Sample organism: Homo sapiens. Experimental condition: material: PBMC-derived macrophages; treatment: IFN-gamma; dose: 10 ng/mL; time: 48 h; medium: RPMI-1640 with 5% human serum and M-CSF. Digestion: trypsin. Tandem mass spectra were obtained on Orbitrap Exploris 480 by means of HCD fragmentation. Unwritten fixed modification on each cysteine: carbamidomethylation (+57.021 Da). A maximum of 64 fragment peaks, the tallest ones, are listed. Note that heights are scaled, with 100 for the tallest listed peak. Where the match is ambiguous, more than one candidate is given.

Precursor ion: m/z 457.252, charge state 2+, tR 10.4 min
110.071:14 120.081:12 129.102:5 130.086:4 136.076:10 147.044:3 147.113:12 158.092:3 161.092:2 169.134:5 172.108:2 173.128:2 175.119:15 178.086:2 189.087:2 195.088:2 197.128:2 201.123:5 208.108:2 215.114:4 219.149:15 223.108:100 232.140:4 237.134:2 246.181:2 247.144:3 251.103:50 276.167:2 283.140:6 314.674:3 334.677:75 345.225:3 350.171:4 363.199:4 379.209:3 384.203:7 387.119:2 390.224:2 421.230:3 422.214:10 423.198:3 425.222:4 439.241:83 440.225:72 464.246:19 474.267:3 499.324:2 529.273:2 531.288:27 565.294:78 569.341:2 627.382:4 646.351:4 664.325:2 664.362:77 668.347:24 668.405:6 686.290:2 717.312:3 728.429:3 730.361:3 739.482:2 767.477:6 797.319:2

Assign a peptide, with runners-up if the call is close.
QGPRASAAR
Conf.: 90%

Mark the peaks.
a2 158.092 | y1 175.119 | b3 283.140 | b7^2 334.677 | b4-H2O 421.230 | b4-NH3 422.214 | b4 439.241 | b7 668.347
Looks chimeric with: SYVTTSTR (2+), giving b2 251.103 | y2 276.167 | b3 350.171 | y3 363.199 | y4 464.246 | y5 565.294 | y6 664.362